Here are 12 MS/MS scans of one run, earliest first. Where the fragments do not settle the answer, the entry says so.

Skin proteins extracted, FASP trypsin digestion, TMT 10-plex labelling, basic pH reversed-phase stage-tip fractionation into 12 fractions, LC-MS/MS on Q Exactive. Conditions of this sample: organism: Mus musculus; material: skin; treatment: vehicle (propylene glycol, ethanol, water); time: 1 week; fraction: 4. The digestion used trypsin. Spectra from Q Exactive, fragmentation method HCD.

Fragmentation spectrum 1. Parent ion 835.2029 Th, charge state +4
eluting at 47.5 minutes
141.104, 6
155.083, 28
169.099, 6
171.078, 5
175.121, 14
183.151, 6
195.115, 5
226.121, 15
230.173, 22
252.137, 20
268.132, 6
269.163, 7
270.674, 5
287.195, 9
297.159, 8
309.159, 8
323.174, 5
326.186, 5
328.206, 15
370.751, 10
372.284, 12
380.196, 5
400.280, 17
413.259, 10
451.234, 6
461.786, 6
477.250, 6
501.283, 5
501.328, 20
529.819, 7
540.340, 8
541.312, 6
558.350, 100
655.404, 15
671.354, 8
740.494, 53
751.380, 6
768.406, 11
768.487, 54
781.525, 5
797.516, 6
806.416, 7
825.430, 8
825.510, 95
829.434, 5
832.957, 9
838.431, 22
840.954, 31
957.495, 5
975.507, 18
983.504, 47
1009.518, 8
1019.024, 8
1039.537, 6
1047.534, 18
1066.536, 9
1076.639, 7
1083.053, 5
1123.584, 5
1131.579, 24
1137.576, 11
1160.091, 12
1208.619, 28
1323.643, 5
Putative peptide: (+229.16)-GLTGPIGPPGPAGAP(+15.99)GDK(+229.16)GEAGPSGPP(+15.99)GPTGAR
Probability: 70%
Explained peaks: 141.104 int. PA-CO; 155.083 int. GP; 169.099 int. PA; 171.078 int. P(+15.99)G; 175.121 y1; 195.115 int. PP; 226.121 int. GPA; 230.173 whole tag; 252.137 int. GPP; 268.132 int. GPP(+15.99); 287.195 b1; 297.159 int. PAGA; 309.159 int. GPPG; 323.174 int. PGPA; 372.284 a2; 380.196 int. PGPAG; 400.280 b2; 451.234 int. PGPAGA; 477.250 int. PPGPAG; 501.283 y5; 501.328 b3; 540.340 b4-H2O; 558.350 b4; 655.404 b5; 671.354 y7; 740.494 a6; 751.380 y8-NH3; 768.406 y8; 768.487 b6; 797.516 a7; 825.430 y9; 825.510 b7; 829.434 int. P(+15.99)GDK(+229.16)GE; 838.431 y26+++; 840.954 y16++; 983.504 y19++; 1009.518 y11; 1019.024 y20++; 1047.534 y21++; 1066.536 y12; 1076.639 b10; 1083.053 y22++; 1131.579 y23++; 1137.576 y13; 1160.091 y24++; 1208.619 y25++; 1323.643 y15

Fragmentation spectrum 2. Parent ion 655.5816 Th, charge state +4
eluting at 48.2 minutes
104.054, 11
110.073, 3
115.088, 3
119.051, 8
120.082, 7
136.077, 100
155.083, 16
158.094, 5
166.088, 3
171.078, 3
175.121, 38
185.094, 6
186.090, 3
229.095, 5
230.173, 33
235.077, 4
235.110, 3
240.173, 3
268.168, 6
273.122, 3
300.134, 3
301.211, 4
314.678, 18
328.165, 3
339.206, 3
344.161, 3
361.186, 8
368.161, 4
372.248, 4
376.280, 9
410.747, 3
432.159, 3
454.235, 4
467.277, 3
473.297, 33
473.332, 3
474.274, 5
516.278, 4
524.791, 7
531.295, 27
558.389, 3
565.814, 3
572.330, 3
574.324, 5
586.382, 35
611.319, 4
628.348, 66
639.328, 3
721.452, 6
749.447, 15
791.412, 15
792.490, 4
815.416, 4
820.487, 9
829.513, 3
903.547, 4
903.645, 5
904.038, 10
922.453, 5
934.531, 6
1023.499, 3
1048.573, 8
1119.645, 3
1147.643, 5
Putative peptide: K(+229.16)DLYANNVM(+15.99)SGGTTMYPGIADR
Probability: 75%
Competing matches: (+229.16)-KDLYANNVM(+15.99)SGGTTMYPGIADR, probability 25%
Too few site-determining ions to place the modification firmly.
Explained peaks for the leading candidate: 104.054 immonium M; 136.077 immonium Y; 155.083 int. PG; 158.094 y1-NH3; 175.121 y1; 186.090 int. AN; 229.095 int. NN; 230.173 whole tag; 235.077 int. M(+15.99)S; 235.110 int. YA; 268.168 int. PGI; 273.122 y2-NH3; 300.134 int. ANN; 314.678 y6++; 328.165 int. NNV; 339.206 int. PGIA; 344.161 y3-NH3; 361.186 y3; 410.747 b5++; 454.235 int. PGIAD; 473.297 b2; 474.274 y4; 516.278 b7-NH3++; 524.791 b7++; 531.295 y5; 558.389 a3; 565.814 b8-NH3++; 574.324 b8++; 586.382 b3; 611.319 y6-NH3; 628.348 y6; 639.328 b9-NH3++; 721.452 a4; 749.447 b4; 791.412 y7; 792.490 a5; 820.487 b5; 922.453 y8; 934.531 b6; 1023.499 y9; 1048.573 b7; 1119.645 a8; 1147.643 b8

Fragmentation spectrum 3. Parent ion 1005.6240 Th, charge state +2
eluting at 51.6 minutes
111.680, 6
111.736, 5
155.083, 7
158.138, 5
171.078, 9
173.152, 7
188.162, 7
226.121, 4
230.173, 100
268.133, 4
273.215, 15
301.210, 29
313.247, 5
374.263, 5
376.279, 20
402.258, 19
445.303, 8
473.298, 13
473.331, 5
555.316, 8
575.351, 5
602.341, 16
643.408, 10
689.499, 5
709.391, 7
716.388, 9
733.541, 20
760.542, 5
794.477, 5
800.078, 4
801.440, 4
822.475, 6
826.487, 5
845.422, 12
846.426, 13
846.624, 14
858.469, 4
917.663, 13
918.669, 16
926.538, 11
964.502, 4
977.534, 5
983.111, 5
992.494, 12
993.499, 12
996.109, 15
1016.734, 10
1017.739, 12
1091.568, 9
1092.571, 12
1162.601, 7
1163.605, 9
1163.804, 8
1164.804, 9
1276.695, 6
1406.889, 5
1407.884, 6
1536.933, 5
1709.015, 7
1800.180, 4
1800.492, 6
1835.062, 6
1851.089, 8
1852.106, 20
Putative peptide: (+229.16)-ATAENEFVALK(+229.16)K(+229.16) via the M+2 peak
Probability: 99%
Molecular formula: C83[13C]12H157N18[15N]3O25
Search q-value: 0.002
Residues the ladder does not order: none
Explained peaks: 230.173 whole tag; 273.215 a1; 301.210 b1; 374.263 a2; 376.279 y1; 402.258 b2; 445.303 a3; 473.298 b3; 602.341 b4; 716.388 b5; 733.541 y2; 845.422 b6; 846.426 b6 isotope; 846.624 y3; 917.663 y4; 918.669 y4 isotope; 964.502 a7; 992.494 b7; 993.499 b7 isotope; 996.109 parent-NH3++; 1016.734 y5; 1017.739 y5 isotope; 1091.568 b8; 1092.571 b8 isotope; 1162.601 b9; 1163.605 b9 isotope; 1163.804 y6; 1164.804 y6 isotope; 1406.889 y8; 1407.884 y8 isotope

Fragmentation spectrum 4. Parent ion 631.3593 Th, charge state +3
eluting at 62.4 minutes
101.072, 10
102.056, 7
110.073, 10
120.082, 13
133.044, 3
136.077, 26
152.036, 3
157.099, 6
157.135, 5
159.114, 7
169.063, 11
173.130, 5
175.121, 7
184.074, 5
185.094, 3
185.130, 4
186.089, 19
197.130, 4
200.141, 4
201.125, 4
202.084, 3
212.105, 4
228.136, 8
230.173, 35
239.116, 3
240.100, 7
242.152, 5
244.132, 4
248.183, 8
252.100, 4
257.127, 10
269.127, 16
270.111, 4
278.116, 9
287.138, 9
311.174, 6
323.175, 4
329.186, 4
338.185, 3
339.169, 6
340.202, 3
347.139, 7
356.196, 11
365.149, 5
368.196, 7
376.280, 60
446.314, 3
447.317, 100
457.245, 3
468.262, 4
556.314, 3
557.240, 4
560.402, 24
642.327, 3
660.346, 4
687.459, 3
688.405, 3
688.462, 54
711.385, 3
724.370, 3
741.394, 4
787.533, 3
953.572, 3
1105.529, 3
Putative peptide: GQTVQQVYNSVGALAK(+229.16)
Probability: 99%
Molecular formula: C80[13C]4H139N22[15N]O26
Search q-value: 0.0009
Residues the ladder does not order: G1-Q2, V4-Q6, Y8-S10, G12-A13
Explained peaks: 101.072 immonium Q; 136.077 immonium Y; 157.099 int. VG; 157.135 int. AL-CO; 169.063 b2-NH3; 173.130 int. TV-CO; 184.074 int. NS-H2O; 185.130 int. AL; 186.089 b2; 200.141 int. VQ-CO; 201.125 int. TV; 202.084 int. NS; 228.136 int. VQ; 230.173 whole tag; 242.152 int. GAL; 244.132 int. SVG; 257.127 int. QQ; 269.127 b3-H2O; 270.111 b3-NH3; 278.116 int. YN; 287.138 b3; 311.174 int. QTV-H2O; 329.186 int. QTV; 347.139 int. YNS-H2O; 356.196 int. VQQ; 365.149 int. YNS; 368.196 b4-H2O; 376.280 y1; 447.317 y2; 457.245 int. QTVQ; 560.402 y3; 642.327 b6; 688.462 y5; 724.370 b7-NH3; 741.394 b7; 787.533 y6; 1105.529 b10

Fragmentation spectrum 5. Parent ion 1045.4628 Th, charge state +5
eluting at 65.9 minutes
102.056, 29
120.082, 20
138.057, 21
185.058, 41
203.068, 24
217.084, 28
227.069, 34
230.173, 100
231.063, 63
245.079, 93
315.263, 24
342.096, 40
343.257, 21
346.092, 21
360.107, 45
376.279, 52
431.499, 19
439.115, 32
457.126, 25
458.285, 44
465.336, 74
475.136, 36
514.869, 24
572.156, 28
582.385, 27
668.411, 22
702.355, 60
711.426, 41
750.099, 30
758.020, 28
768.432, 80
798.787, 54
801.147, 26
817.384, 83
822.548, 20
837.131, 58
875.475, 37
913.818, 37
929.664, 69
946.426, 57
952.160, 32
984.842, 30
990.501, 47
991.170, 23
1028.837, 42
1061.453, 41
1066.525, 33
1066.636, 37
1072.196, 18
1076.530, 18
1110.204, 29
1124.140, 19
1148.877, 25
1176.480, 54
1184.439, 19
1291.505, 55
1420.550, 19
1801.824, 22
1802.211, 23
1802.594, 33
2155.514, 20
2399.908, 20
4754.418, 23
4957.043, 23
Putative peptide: (+229.16)-LDEDDEDDDEDDEDDEDDDDDDFDEEETEEK(+229.16)VPVK(+229.16)K(+229.16) via the M+1 peak
Probability: 99%
Molecular formula: C202[13C]16H325N43[15N]4O100
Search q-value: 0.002
Residues the ladder does not order: E3-D4, D11-D14, D15-E16, E30-K31, P33-K35
Explained peaks: 102.056 immonium E; 120.082 immonium F; 203.068 int. DD-CO; 217.084 int. DE-CO; 227.069 int. DE-H2O; 230.173 whole tag; 231.063 int. DD; 245.079 int. DE; 315.263 a1; 342.096 int. DED-H2O; 343.257 b1; 346.092 int. DDD; 360.107 int. DED; 376.279 y1; 458.285 b2; 465.336 y4++; 475.136 int. DEDD; 514.869 y5++; 582.385 y9+++; 668.411 y11+++; 702.355 b4; 711.426 y12+++; 758.020 y7++; 798.787 y14+++; 817.384 b5; 822.548 y8++; 837.131 y15+++; 875.475 y16+++; 913.818 y17+++; 929.664 y4; 946.426 b6; 952.160 y18+++; 990.501 y19+++; 1028.837 y20+++; 1061.453 b7; 1066.636 y12++; 1110.204 y22+++; 1124.140 y13++; 1176.480 b8; 1291.505 b9; 1420.550 b10

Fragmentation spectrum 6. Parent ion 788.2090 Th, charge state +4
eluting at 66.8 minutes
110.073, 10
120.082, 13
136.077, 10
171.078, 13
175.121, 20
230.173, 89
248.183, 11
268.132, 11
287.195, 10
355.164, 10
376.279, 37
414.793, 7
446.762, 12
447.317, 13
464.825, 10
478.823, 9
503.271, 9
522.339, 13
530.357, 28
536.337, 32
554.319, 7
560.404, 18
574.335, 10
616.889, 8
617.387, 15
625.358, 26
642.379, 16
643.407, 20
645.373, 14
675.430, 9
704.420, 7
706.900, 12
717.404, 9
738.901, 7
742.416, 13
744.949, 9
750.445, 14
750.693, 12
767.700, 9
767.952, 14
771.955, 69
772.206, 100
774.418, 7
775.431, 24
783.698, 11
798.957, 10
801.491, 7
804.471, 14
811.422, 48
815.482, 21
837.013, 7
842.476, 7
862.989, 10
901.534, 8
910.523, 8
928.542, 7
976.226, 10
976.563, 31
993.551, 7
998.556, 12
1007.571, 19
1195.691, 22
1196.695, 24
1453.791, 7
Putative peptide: (+229.16)-QK(+229.16)LQDM(+15.99)EEALQQAK(+229.16)EDLAK(+229.16) via the M+1 peak
Probability: 99%
Molecular formula: C125[13C]16H238N30[15N]4O43S
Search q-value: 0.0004
Residues the ladder does not order: Q1-L3, M6-E7, A13-K14
Explained peaks: 230.173 whole tag; 376.279 y1; 414.793 b3++; 447.317 y2; 478.823 b4++; 536.337 b5++; 560.404 y3; 616.889 y7++; 617.387 y7++ isotope; 675.430 y4; 738.901 b8++; 744.949 y9++; 771.955 parent-CH4SO++++; 772.206 parent-CH4SO++++ isotope; 774.418 b9++; 783.698 parent-NH3++++; 801.491 y10++; 804.471 y5; 837.013 y11++; 901.534 y12++

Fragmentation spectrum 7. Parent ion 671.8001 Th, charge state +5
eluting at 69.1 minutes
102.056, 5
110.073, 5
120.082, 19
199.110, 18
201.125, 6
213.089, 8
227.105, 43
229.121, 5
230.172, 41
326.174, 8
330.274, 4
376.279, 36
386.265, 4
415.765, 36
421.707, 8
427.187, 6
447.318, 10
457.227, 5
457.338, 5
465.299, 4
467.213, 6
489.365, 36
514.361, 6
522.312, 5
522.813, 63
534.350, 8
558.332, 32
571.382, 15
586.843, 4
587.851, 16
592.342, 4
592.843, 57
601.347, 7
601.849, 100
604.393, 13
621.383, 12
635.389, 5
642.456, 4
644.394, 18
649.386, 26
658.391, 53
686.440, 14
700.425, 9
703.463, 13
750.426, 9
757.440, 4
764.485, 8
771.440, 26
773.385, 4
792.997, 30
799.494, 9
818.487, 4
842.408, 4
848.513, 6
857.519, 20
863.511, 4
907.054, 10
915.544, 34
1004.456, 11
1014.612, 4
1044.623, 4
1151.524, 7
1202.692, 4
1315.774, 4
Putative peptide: (+229.16)-GK(+229.16)ADVDASLPEVEGGVK(+229.16)VPDVDIK(+229.16) via the M+1 peak
Probability: 99%
Molecular formula: C138[13C]16H257N31[15N]4O46
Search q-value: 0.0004
Residues the ladder does not order: G1-D4, P10-E11, G15-V16
Explained peaks: 102.056 immonium E; 199.110 int. PE-CO; 201.125 int. SL; 213.089 int. PD; 227.105 int. PE; 229.121 int. EV; 230.172 whole tag; 326.174 int. PEV; 376.279 y1; 415.765 b4++; 427.187 int. PDVD; 457.338 int. VK(+229.16); 465.299 b5++; 489.365 y2; 514.361 int. GVK(+229.16); 522.813 b6++; 558.332 b7++; 571.382 int. GGVK(+229.16); 592.843 b8-H2O++; 601.849 b8++; 604.393 y3; 649.386 b9-H2O++; 658.391 b9++; 686.440 y8++; 703.463 y4; 764.485 y10++; 771.440 b11++; 792.997 y11++; 818.487 y5; 848.513 y12-H2O++; 857.519 y12++; 907.054 y13++; 915.544 y6; 1014.612 y7; 1044.623 b6; 1202.692 b8; 1315.774 b9

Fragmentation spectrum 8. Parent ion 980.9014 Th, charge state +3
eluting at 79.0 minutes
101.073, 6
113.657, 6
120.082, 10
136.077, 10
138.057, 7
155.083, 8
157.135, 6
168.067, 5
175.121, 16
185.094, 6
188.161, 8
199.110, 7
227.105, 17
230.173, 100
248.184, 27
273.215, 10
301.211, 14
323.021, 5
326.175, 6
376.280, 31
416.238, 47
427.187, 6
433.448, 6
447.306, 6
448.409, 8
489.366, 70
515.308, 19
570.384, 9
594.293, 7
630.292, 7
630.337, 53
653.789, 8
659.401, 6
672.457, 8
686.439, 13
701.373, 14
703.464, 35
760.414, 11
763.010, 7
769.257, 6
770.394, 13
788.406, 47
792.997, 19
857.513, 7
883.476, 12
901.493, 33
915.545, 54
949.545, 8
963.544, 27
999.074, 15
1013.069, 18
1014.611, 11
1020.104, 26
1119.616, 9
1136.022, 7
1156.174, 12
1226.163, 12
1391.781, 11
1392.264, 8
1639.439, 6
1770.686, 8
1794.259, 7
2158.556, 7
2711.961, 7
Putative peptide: (+229.16)-ADVDASLPEVEGGVK(+229.16)VPDVDIK(+229.16) via the M+1 peak
Probability: 99%
Molecular formula: C122[13C]12H222N27[15N]3O42
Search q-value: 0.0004
Residues the ladder does not order: P8-V10, G12-V14, P17-D18, V19-D20
Explained peaks: 199.110 int. PE-CO; 227.105 int. PE; 230.173 whole tag; 273.215 a1; 301.211 b1; 326.175 int. PEV; 376.280 y1; 416.238 b2; 427.187 int. PDVD; 489.366 y2; 515.308 b3; 630.337 b4; 686.439 y8++; 701.373 b5; 703.464 y4; 760.414 a6; 770.394 b6-H2O; 788.406 b6; 792.997 y11++; 857.513 y12++; 883.476 b7-H2O; 901.493 b7; 915.545 y6; 963.544 b15++; 1013.069 b16++; 1014.611 y7; 1020.104 y15++; 1226.163 b20++

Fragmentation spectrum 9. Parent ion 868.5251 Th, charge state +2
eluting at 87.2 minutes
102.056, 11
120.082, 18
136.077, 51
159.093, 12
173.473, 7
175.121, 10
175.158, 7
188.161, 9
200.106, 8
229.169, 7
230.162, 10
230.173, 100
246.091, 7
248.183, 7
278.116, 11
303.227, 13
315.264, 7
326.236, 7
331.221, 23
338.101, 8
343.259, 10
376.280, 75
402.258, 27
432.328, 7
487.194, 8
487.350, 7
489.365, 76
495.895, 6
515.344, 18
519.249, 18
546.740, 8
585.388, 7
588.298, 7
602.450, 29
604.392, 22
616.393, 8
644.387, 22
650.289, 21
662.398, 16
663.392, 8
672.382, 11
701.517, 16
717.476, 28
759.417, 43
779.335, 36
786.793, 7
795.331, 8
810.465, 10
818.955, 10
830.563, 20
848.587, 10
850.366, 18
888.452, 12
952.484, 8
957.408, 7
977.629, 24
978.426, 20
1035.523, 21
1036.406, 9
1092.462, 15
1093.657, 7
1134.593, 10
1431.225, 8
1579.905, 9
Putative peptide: (+229.16)-TALEN(+0.98)EFVLLK(+229.16)
Probability: 99%
Molecular formula: C75[13C]8H136N14[15N]2O23
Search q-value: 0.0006
Residues the ladder does not order: none
Explained peaks: 102.056 immonium E; 120.082 immonium F; 230.173 whole tag; 303.227 a1; 331.221 b1; 376.280 y1; 402.258 b2; 487.350 a3; 489.365 y2; 515.344 b3; 602.450 y3; 616.393 a4; 644.387 b4; 701.517 y4; 759.417 b5; 848.587 y5; 888.452 b6; 977.629 y6; 1035.523 b7; 1134.593 b8

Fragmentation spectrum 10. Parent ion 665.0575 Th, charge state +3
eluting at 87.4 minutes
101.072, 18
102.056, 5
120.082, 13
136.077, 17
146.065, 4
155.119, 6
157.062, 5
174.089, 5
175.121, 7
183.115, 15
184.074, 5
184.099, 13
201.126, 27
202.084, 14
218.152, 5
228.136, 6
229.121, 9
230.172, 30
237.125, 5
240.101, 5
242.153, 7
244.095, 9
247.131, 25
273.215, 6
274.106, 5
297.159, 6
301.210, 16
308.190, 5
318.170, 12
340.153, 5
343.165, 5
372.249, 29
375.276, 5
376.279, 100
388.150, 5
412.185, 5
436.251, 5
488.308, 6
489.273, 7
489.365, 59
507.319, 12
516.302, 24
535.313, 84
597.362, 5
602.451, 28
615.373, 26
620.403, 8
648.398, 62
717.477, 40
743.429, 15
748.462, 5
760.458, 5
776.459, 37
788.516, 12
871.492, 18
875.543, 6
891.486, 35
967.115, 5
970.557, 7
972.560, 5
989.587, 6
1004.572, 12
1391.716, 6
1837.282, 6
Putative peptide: (+229.16)-AAYLQN(+0.98)LNSADLLK(+229.16)
Probability: 99%
Molecular formula: C84[13C]8H151N19[15N]2O27
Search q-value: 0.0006
Residues the ladder does not order: none
Explained peaks: 101.072 immonium Q; 136.077 immonium Y; 174.089 int. NS-CO; 184.074 int. NS-H2O; 201.126 int. N(+0.98)L-CO; 202.084 int. NS; 228.136 int. LN; 229.121 int. N(+0.98)L; 230.172 whole tag; 242.153 int. LQ; 244.095 int. QN(+0.98); 273.215 a1; 274.106 int. SAD; 301.210 b1; 343.165 int. N(+0.98)LN; 372.249 b2; 376.279 y1; 388.150 int. NSAD; 489.365 y2; 507.319 a3; 535.313 b3; 602.451 y3; 620.403 a4; 648.398 b4; 717.477 y4; 748.462 a5; 776.459 b5; 788.516 y5; 875.543 y6; 891.486 b6; 972.560 y7-NH3; 989.587 y7; 1004.572 b7; 1391.716 b11

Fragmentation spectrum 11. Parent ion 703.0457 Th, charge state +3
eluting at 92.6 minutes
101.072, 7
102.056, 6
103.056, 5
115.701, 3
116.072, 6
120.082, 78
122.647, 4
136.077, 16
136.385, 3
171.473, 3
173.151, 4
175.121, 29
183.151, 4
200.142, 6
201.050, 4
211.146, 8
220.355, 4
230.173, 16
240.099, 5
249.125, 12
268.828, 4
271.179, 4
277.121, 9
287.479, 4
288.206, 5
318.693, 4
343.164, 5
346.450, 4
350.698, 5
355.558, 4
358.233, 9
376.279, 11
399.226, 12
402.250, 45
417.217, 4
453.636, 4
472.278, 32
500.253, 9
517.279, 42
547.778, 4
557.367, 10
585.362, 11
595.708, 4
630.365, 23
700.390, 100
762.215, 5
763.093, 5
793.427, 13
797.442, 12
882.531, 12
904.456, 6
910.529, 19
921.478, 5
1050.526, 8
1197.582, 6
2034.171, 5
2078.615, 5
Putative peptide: (+229.16)-QNLDPLFEQYIN(+0.98)NLR
Probability: 98%
Molecular formula: C92[13C]4H148N23[15N]O29
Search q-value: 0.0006
Residues the ladder does not order: none
Explained peaks: 101.072 immonium Q; 102.056 immonium E; 120.082 immonium F; 136.077 immonium Y; 175.121 y1; 183.151 int. PL-CO; 211.146 int. PL; 230.173 whole tag; 249.125 int. FE-CO; 271.179 y2-NH3; 277.121 int. FE; 288.206 y2; 343.164 int. NLD; 358.233 b1; 402.250 y3; 472.278 b2; 500.253 y4-NH3; 517.279 y4; 557.367 a3; 585.362 b3; 630.365 y5; 700.390 b4; 793.427 y6; 797.442 b5; 882.531 a6; 904.456 y7-NH3; 910.529 b6; 921.478 y7; 1050.526 y8

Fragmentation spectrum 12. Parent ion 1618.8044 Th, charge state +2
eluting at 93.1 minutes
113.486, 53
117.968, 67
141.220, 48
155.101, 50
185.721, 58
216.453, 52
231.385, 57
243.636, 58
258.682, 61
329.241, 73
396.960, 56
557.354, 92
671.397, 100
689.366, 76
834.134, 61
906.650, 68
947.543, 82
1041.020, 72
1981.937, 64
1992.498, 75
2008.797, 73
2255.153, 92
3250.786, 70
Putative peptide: (+229.16)-VLDNYLTSPLPEEVDETSAEDEGISQR via the M+1 peak
Probability: 60%
Explained peaks: 329.241 b1; 557.354 b3; 671.397 b4; 689.366 y6; 947.543 b6